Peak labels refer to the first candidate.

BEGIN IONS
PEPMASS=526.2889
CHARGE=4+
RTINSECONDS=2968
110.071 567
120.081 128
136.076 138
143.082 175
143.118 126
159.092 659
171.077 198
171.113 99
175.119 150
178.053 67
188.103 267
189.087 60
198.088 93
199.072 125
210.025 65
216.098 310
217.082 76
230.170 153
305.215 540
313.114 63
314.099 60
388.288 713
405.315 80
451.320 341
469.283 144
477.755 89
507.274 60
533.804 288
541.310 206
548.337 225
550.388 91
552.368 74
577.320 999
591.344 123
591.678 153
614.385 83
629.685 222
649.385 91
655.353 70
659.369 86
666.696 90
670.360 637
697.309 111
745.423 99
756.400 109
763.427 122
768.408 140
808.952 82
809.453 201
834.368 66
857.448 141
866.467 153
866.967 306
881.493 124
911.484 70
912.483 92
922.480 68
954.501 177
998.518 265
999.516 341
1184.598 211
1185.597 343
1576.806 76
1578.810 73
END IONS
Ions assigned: 451.320 -> y1; 550.388 -> y2; 469.283 -> y5^2; 533.804 -> y6^2; 577.320 -> y7^2; 670.360 -> y8^2; 591.344 -> y9^3; 629.685 -> y10^3; 216.098 -> b2; 763.427 -> b4; 198.088 -> b2-18; 199.072 -> b2-17; 313.114 -> b3-18; 314.099 -> b3-17; 745.423 -> b4-18; 188.103 -> a2; 649.385 -> TDK[TMTpro] internal; 159.092 -> imm W; 305.215 -> cleaved tag; 591.678 -> y9^3 isotope
Proposed sequence: NTDK[TMTpro]WSEC[Carbamidomethyl]ARVK[TMTpro] (0.99)
Modified residues: a TMTpro tag on K4, carbamidomethylation on C8 and a TMTpro tag on K12 | Chemical formula: C78[13C]14H150N22[15N]4O27S | Calculated mass: 2101.1236 Da | Explained intensity: 44% | Bond coverage: 8 of 11 | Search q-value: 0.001 | Residues the ladder does not order: N1-T2, C8-R10

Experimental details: Organisms in this study: Acyrthosiphon pisum and Mus musculus. Experimental condition: material: tissue membrane protein fraction (pooled TMT mix of six tissues); tmt channels: kidney, heart, brain, liver, brown adipose tissue, white adipose tissue (2 replicates each), tissue mixture; extract: SDC-ACE enriched de-palmitoylated peptides; method: TMTpro labelling, high pH RP fractionation, Orbitrap Exploris 480, HCD; fraction: high pH fraction 05. Proteins were cut into peptides with trypsin. Fragmentation: HCD.